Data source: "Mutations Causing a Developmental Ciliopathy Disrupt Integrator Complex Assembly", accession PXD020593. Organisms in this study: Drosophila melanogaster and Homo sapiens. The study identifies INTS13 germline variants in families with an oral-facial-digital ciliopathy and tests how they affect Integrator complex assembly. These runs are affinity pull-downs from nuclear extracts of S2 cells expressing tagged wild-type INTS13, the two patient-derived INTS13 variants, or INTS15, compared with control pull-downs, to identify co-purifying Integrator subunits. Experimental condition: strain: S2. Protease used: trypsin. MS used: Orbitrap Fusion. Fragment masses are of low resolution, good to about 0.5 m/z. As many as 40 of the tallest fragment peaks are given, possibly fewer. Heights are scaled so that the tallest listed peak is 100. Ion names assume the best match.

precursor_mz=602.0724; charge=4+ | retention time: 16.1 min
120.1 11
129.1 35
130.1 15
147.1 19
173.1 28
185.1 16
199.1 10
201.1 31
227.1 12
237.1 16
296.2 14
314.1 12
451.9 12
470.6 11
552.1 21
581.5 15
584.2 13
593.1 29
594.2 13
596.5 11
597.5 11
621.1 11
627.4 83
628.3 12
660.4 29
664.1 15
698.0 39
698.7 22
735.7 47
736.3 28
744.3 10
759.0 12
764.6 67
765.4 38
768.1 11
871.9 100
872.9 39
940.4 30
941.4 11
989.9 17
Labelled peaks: 147.1 (y1 +K); 593.1 (y5); 664.1 (y6 +A); 940.4 (y16++); 627.4 (y16+++); 989.9 (y17++ +V); 660.4 (y17+++); 698.0 (y18+++ +L); 735.7 (y19+++ +L); 764.6 (y20+++ +S); 201.1 (b2 +LS); 314.1 (b3 +L); 129.1 (y1-H2O); 296.2 (b3-H2O); 173.1 (a2); 871.9 (y15++ or b15++); 597.5 (p-H2O++++); 594.2 (y5 iso1)
Proposed sequence: LSLLVHPDRVPEEQKAESTEK, 90%
Mods: none
Chemical formula: C104H173N29O36
Backbone bonds with an ion: 8 of 20
Source protein: J domain-containing protein CG6693 (CG6693, Q9VGR7)
Position in protein: 38-58
Order not shown by the fragments: H6-K15, E17-E20